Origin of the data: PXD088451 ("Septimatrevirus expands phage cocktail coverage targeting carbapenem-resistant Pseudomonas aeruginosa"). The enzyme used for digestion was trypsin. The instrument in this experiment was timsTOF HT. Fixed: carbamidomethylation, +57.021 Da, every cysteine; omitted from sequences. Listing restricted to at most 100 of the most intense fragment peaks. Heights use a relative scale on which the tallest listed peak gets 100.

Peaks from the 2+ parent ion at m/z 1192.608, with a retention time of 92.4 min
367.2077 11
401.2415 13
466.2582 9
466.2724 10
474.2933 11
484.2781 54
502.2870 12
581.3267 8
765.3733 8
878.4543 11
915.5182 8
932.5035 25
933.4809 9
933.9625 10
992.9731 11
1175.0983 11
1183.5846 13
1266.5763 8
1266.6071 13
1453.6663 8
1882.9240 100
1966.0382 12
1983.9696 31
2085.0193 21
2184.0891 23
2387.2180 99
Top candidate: LSVTTPYGISVSDWIEQTYPK [very likely, 90%]
Chemical formula: C110H166N24O35; Calculated monoisotopic mass: 2383.1947 Da; Bond coverage: 8 of 20; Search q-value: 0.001; Source protein: Capsid and scaffold protein (A0A6M4B771); Order not shown by the fragments: L1-S2, P6-I9, S10-V11, S12-W14, E16-K21
Interpreted peaks: 765.3733 = y6, 878.4543 = y7 +I, 1266.6071 = y10 +SDW, 1882.9240 = y16, 1983.9696 = y17 +T, 2085.0193 = y18 +T, 2184.0891 = y19 +V, 401.2415 = b4, 502.2870 = b5 +T, 932.5035 = b9, 484.2781 = b5-H2O, 581.3267 = b6-H2O, 474.2933 = a5, 1183.5846 = prec-H2O++